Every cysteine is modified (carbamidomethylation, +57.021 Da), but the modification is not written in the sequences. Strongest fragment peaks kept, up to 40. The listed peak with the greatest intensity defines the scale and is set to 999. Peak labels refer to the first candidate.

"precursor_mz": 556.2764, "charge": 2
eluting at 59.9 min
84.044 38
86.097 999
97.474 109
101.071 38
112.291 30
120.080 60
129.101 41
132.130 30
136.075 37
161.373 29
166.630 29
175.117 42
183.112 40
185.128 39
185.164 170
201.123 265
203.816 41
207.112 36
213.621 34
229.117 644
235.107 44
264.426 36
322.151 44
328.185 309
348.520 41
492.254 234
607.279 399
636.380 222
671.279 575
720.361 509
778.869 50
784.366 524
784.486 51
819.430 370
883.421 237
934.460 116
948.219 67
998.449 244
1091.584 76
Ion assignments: [(175.117, "y1"), (322.151, "y2"), (671.279, "y5"), (784.366, "y6"), (883.421, "y7"), (998.449, "y8"), (229.117, "b2"), (328.185, "b3"), (492.254, "y4-64"), (607.279, "y5-64"), (720.361, "y6-64"), (819.430, "y7-64"), (934.460, "y8-64"), (201.123, "a2"), (207.112, "internal SF-28"), (235.107, "internal SF"), (86.097, "immonium L/I"), (120.080, "immonium F")]
Top candidate: IDVLDSFM[Oxidation]R - confident, 99%
Modified residues: oxidation on M8 | Theoretical neutral mass: 1110.5379 Da | Mass error: +0.3 ppm | Matched intensity: 82% | Cleavages seen: 6 of 8 | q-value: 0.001 | Protein match: tRNA (adenine(58)-N(1))-methyltransferase non-catalytic subunit TRM6 (GSPATT00001289001, A0CWC0) | Position in protein: 321-329 | Taxon: Paramecium tetraurelia | Order not fixed by the main ion series: D5-F7

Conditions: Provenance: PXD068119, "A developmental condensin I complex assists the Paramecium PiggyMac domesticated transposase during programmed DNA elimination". Organism: Paramecium tetraurelia. Proximity-labelled proteins separated in gel; plugs destained, reduced (DTT), alkylated (IAA), trypsin digested, ZipTip desalted; nano-LC C18 98-min gradient on Q Exactive Plus, positive mode, Top20 HCD DDA. The enzyme used for digestion was trypsin.